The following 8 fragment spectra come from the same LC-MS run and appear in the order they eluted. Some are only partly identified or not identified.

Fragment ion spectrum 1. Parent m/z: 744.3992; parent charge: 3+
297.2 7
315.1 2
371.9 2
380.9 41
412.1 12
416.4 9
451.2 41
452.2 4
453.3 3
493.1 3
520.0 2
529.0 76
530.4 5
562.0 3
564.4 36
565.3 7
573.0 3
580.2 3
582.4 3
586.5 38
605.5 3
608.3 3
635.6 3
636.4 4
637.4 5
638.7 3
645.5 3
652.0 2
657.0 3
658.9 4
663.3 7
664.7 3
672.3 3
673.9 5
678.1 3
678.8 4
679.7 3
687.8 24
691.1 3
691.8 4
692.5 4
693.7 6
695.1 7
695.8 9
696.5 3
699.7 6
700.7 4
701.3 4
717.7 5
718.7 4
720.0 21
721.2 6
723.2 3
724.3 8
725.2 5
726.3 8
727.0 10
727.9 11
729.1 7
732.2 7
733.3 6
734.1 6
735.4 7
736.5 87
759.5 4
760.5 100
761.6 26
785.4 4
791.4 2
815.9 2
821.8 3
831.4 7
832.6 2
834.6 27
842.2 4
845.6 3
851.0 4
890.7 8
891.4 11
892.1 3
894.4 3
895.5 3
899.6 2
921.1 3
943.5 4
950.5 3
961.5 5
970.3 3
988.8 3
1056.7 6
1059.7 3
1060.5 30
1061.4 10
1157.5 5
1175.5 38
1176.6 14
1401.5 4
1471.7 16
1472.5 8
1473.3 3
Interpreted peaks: 451.2 = y1, 564.4 = y2, 760.5 = y4, 380.9 = y4 2+, 416.4 = y5 2+, 1056.7 = y7, 529.0 = y7 2+, 586.5 = y8 2+, 961.5 = b6, 1060.5 = b7, 1175.5 = b8, 1471.7 = b11, 834.6 = b13 2+, 891.4 = b14 2+, 727.0 = y11-H2O 2+, 1157.5 = b8-H2O, 687.8 = b11-H3PO4 2+, 452.2 = y1 iso1, 565.3 = y2 iso1, 761.6 = y4 iso1, 1061.4 = b7 iso1, 1176.6 = b8 iso1
Peptide: [+304.2071]-DS[+79.9663]SSSLVDPQAPVIK[+304.2071] - 40% / [+304.2071]-DSS[+79.9663]SSLVDPQAPVIK[+304.2071] - 25% / [+304.2071]-DSSS[+79.9663]SLVDPQAPVIK[+304.2071] - 20% / [+304.2071]-DSSSS[+79.9663]LVDPQAPVIK[+304.2071] - 10%
Species: Mus musculus

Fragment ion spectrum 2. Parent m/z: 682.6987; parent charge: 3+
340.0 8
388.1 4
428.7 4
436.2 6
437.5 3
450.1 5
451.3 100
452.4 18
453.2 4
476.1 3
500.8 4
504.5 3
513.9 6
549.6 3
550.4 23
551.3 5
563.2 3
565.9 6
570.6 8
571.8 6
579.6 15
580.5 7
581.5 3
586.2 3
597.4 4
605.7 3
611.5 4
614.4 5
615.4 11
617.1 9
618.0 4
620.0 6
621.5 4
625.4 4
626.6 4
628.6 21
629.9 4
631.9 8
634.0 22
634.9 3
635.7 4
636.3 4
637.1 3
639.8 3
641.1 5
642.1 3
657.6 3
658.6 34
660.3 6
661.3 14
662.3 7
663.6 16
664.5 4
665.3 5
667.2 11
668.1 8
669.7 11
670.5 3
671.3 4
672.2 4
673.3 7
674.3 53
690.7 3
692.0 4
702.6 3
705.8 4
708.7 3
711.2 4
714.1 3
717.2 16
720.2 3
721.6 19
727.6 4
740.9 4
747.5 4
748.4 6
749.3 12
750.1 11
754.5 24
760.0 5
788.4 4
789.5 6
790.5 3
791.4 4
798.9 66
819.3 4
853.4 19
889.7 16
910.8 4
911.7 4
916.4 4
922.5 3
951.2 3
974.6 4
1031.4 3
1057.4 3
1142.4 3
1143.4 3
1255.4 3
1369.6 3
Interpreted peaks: 451.3 = y1, 550.4 = y2, 340.0 = y3 2+, 791.4 = y4, 436.2 = b1, 916.4 = b5, 1142.4 = b7, 1255.4 = b8, 628.6 = b8 2+, 661.3 = y3-NH3, 579.6 = b8-H3PO4 2+, 749.3 = b10 2+ or b11-H3PO4 2+, 452.4 = y1 iso1, 551.3 = y2 iso1, 662.3 = y3-NH3 iso1
Peptide: [+304.2071]-MPSS[+79.9663]EPELIQVK[+304.2071] - 75% / [+304.2071]-MPS[+79.9663]SEPELIQVK[+304.2071] - 25%
Species: Mus musculus

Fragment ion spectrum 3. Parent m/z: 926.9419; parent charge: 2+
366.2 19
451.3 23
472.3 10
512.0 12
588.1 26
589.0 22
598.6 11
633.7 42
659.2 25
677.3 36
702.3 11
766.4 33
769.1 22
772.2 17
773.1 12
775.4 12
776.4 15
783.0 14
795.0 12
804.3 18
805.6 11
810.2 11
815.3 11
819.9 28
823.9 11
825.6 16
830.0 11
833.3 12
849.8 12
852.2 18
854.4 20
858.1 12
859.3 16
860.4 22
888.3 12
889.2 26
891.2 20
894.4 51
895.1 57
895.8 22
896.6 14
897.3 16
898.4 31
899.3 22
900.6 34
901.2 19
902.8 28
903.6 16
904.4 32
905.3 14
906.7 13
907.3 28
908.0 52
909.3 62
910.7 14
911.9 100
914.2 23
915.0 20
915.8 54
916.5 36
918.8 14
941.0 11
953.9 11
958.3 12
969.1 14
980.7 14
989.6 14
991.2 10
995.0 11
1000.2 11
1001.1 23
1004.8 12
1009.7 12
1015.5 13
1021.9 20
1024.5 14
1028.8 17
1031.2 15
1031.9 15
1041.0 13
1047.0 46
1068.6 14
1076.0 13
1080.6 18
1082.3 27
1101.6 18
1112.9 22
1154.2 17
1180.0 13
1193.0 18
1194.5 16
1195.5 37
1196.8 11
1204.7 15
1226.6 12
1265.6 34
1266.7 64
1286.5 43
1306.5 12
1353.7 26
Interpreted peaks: 588.1 = y5, 659.2 = y6, 772.2 = y7, 805.6 = b5, 1194.5 = b8, 1265.6 = b9, 916.5 = b6-H2O
Peptide: [+304.2071]-AAVQMEFLASSES[+79.9663]V - 30% / [+304.2071]-AAVQMEFLASS[+79.9663]ESV - 15%

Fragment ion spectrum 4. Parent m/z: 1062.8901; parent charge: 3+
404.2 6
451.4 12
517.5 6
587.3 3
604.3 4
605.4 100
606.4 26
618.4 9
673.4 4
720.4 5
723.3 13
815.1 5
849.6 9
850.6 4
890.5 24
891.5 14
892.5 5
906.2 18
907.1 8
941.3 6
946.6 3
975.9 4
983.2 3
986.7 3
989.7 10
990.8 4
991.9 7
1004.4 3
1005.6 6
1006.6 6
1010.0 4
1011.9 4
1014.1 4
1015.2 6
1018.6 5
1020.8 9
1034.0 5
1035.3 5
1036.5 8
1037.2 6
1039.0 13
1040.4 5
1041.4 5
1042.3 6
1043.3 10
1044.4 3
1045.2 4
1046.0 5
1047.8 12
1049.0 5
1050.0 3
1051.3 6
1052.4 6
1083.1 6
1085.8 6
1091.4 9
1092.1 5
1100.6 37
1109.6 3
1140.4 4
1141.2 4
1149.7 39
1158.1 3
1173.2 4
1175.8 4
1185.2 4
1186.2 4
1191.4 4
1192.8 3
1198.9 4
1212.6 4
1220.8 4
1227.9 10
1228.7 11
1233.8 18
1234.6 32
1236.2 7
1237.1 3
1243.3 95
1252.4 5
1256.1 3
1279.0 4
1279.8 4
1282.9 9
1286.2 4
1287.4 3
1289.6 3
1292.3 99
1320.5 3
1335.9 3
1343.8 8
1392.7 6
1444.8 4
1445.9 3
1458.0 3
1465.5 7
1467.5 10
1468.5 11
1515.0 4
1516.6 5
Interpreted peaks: 451.4 = y1, 605.4 = y3, 720.4 = y4, 890.5 = y6, 1005.6 = y7, 404.2 = b1, 618.4 = b3, 1444.8 = b10, 723.3 = b10 2+, 1091.4 = b16 2+, 849.6 = b13-H3PO4 2+, 906.2 = b14-H3PO4 2+, 989.7 = b15-H2O 2+, 1100.6 = b17-H3PO4 2+, 1185.2 = b19-H3PO4 2+, 1282.9 = b20-H2O 2+ or b20-NH3 2+, 606.4 = y3 iso1, 891.5 = y6 iso1, 1445.9 = b10 iso1
Peptide: [+304.2071]-VLTPTQVMNRPSS[+79.9663]ISWDGLDPGK[+304.2071] - 75% / [+304.2071]-VLTPTQVMNRPS[+79.9663]SISWDGLDPGK[+304.2071] - 15% / [+304.2071]-VLTPTQVMNRPSSIS[+79.9663]WDGLDPGK[+304.2071] - 5%
Species: Mus musculus

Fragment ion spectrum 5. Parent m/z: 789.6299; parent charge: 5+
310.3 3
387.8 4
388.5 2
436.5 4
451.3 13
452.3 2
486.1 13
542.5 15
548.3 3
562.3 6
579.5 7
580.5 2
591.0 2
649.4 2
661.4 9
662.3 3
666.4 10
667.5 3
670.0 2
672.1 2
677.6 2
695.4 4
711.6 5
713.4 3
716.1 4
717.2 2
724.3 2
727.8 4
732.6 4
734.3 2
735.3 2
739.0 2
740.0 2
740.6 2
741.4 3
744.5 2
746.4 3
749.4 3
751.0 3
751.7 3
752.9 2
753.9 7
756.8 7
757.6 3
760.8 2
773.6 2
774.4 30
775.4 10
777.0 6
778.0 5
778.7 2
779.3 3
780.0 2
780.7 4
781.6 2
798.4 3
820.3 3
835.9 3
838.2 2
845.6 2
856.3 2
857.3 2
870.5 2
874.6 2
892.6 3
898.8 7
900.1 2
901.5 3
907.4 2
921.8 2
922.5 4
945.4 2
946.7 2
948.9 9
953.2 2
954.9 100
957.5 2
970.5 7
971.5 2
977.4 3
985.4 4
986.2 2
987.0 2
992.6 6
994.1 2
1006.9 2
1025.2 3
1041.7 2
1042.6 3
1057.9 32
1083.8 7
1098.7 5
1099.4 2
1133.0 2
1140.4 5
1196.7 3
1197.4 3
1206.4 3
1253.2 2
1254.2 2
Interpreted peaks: 451.3 = y1, 666.4 = y3, 892.6 = y5, 1057.9 = y23 3+, 661.4 = b3, 774.4 = b4, 970.5 = b6, 486.1 = b6 2+, 1083.8 = b7, 542.5 = b7 2+, 948.9 = y20-NH3 3+ or y20-H2O 3+, 954.9 = b12 2+ or y20 3+, 452.3 = y1 iso1, 662.3 = b3 iso1, 667.5 = y3 iso1, 775.4 = b4 iso1, 971.5 = b6 iso1
Peptide: [+304.2071]-QEVLPVLPAPQK[+304.2071]ES[+79.9663]AEQEGFADILSQK[+304.2071] - 95% / [+304.2071]-QEVLPVLPAPQK[+304.2071]ESAEQEGFADILS[+79.9663]QK[+304.2071] - 5%
Modified residues: a TMTpro tag on the N-terminus, a TMTpro tag on K12, phosphorylation on S14 and a TMTpro tag on K27; Molecular formula: C155[13C]21H287N36[15N]6O56P; Calculated mass: 3943.1165 Da; Mass error: -0.9 ppm; Matched intensity: 52%; Species: Mus musculus

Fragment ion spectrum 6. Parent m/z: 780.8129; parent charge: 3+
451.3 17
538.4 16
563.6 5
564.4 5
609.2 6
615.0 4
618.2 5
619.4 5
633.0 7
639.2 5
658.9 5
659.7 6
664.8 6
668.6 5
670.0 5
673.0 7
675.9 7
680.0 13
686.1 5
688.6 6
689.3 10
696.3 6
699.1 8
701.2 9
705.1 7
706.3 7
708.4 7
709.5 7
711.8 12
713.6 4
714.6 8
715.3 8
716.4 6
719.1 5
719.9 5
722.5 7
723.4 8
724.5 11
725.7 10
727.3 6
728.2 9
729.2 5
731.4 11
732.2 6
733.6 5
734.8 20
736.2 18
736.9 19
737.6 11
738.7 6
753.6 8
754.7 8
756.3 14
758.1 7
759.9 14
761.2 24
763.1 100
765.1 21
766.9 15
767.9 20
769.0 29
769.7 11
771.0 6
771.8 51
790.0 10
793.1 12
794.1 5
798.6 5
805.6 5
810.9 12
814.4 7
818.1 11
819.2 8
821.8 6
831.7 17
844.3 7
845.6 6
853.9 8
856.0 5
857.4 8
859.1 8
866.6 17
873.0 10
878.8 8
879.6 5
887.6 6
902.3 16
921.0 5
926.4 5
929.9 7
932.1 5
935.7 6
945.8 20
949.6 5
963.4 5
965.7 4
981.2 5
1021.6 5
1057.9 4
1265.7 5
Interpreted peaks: 451.3 = y1, 538.4 = y2, 756.3 = y4, 767.9 = y11 2+, 680.0 = b10 2+, 736.9 = b11 2+, 793.1 = b12 2+, 866.6 = b13 2+, 902.3 = b14 2+, 945.8 = b15 2+, 689.3 = b4-H2O
Peptide: [+304.2071]-GMTLVTPLQLLLFASK[+304.2071] - 90%
Modified residues: a TMTpro tag on the N-terminus and a TMTpro tag on K16; Molecular formula: C97[13C]14H188N20[15N]4O27S; Calculated mass: 2339.4148 Da; Mass error: +0.9 ppm; Matched intensity: 17%; Species: Mus musculus

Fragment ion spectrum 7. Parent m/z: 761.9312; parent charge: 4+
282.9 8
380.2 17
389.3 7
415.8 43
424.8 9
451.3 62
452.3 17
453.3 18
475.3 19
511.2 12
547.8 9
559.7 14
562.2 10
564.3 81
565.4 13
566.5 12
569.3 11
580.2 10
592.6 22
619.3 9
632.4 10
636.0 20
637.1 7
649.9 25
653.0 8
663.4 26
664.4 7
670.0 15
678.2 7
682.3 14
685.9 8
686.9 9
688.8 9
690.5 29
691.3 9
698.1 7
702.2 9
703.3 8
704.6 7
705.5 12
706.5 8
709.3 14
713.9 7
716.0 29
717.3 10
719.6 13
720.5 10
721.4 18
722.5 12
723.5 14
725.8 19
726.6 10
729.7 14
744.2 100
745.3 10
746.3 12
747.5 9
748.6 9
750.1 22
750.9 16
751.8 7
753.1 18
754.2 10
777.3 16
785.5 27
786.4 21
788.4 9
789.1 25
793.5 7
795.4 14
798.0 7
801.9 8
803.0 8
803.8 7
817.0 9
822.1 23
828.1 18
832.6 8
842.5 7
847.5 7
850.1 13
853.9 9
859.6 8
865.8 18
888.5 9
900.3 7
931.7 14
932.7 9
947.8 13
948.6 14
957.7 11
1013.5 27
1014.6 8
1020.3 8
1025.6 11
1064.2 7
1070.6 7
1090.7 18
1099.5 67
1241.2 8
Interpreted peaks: 451.3 = y1, 564.3 = y2, 282.9 = y2 2+, 663.4 = y3, 847.5 = y5, 931.7 = y15 2+, 1070.6 = y17 2+, 475.3 = b2, 619.3 = b4, 690.5 = b5, 785.5 = b14 2+, 850.1 = b15 2+, 1064.2 = b19 2+, 1241.2 = b23 2+, 1013.5 = b18 2+ or y16 2+, 1099.5 = y18 2+ or b20 2+, 452.3 = y1 iso1, 565.4 = y2 iso1, 664.4 = y3 iso1
Peptide: [+304.2071]-AVSGASAGDYSDAIETLLTAIAVIK[+304.2071] - 99%
Modified residues: a TMTpro tag on the N-terminus and a TMTpro tag on K25; Molecular formula: C123[13C]14H228N28[15N]4O44; Calculated mass: 3043.6938 Da; Mass error: +0.6 ppm; Matched intensity: 29%; Species: Mus musculus

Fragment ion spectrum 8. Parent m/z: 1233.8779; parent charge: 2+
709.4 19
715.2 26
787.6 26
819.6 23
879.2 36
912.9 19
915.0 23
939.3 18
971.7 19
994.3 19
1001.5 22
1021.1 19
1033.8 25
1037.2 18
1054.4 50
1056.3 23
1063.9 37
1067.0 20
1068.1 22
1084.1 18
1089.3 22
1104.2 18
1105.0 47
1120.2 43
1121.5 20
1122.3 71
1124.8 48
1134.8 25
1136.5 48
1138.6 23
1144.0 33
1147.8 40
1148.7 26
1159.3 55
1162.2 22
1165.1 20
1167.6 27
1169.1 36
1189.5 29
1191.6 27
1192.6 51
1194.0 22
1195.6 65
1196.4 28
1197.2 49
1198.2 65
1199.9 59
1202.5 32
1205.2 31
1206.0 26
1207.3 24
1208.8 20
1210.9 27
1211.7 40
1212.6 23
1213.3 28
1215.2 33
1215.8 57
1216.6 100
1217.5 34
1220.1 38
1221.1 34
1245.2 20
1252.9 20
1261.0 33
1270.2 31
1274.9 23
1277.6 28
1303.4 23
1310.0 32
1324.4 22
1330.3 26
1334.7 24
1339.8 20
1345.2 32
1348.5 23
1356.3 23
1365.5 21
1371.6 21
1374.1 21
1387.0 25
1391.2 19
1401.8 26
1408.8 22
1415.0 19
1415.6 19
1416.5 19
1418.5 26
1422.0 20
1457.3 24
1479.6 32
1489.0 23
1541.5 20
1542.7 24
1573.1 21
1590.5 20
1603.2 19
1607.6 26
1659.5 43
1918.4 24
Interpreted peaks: -
Peptide: unidentified

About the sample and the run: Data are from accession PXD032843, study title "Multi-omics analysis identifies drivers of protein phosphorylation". Organism of origin: Mus musculus. Recorded for this sample: strain: Collaborative Cross strains (mixed in multiplex); material: kidney; treatment: fasted 6 hours; extract: Fe-NTA phosphopeptide enrichment; multiplexed samples: male and female mice of 58 Collaborative Cross strains plus pooled reference. Digestion: Lys-C. Fragmentation by CID. Fragment masses are of low resolution, good to about 0.5 m/z.